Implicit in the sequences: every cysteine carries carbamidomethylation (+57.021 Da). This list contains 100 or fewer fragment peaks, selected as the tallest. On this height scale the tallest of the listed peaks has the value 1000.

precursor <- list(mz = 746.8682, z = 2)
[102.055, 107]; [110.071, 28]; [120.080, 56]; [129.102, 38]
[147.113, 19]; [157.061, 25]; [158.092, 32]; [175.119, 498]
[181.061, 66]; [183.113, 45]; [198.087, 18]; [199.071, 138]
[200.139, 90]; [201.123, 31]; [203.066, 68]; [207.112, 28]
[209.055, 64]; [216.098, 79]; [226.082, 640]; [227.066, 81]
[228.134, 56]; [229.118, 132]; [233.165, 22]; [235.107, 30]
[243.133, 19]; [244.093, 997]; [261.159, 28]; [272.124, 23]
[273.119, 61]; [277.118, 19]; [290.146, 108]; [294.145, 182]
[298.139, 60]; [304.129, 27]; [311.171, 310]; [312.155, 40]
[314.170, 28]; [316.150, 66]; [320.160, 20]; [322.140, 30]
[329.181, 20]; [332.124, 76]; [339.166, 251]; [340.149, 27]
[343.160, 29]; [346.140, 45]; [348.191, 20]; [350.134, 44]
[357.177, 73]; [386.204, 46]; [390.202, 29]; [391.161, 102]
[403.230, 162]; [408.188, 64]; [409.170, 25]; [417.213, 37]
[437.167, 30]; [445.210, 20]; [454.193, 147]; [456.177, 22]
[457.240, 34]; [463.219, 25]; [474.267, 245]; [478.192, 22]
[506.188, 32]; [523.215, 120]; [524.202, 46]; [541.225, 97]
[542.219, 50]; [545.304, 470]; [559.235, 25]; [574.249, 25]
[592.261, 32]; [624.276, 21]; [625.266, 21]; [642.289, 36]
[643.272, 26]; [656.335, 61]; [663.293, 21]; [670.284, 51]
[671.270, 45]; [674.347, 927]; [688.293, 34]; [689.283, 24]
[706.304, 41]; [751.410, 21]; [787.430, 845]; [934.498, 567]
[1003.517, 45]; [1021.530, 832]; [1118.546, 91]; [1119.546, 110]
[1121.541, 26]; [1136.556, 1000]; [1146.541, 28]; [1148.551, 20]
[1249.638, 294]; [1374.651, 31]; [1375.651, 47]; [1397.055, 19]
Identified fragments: 102.06 is a1; 120.08 is immonium F; 158.09 is y1-17; 175.12 is y1; 200.14 is int(NI-28); 201.12 is int(ID-28); 203.07 is int(DS); 207.11 is int(SF-28); 216.10 is a2; 226.08 is b2-18; 227.07 is b2-17; 228.13 is int(NI); 229.12 is int(ID); 233.17 is int(FI-28); 235.11 is int(SF); 243.13 is int(IE); 244.09 is b2; 261.16 is int(FI); 272.12 is int(EAA); 273.12 is y2-17; 290.15 is y2; 298.14 is int(IDS-18); 314.17 is int(IEA); 316.15 is int(IDS); 329.18 is a3; 332.12 is int(DSF-18); 339.17 is b3-18; 340.15 is b3-17; 343.16 is int(NID); 348.19 is int(SFI); 350.13 is int(DSF); 357.18 is b3; 386.20 is y3-17; 390.20 is int(FIE); 403.23 is y3; 454.19 is b4-18; 457.24 is y4-17; 463.22 is int(IDSF); 474.27 is y4; 541.23 is b5-18; 545.30 is y5; 559.24 is b5; 656.34 is y6-18; 674.35 is y6; 688.29 is b6-18; 689.28 is b6-17; 706.30 is b6; 787.43 is y7; 934.50 is y8; 1003.52 is y9-18; 1021.53 is y9; 1118.55 is y10-18; 1119.55 is y10-18 isotope; 1136.56 is y10; 1249.64 is y11
Hits:
#1 ENIDSFIEAALDR, firm, 99%
Mods: none
Calculated monoisotopic mass: 1491.7205 Da
Explained intensity: 82%
Bonds covered: 11 of 12
Neutral mass: 1491.722 Da
Order not fixed by the main ion series: E1-N2

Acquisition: Taxon: Prevotella intermedia ATCC 25611 = DSM 20706. The peptides come from proteins digested with trypsin. The measurements were made on Orbitrap Fusion Lumos.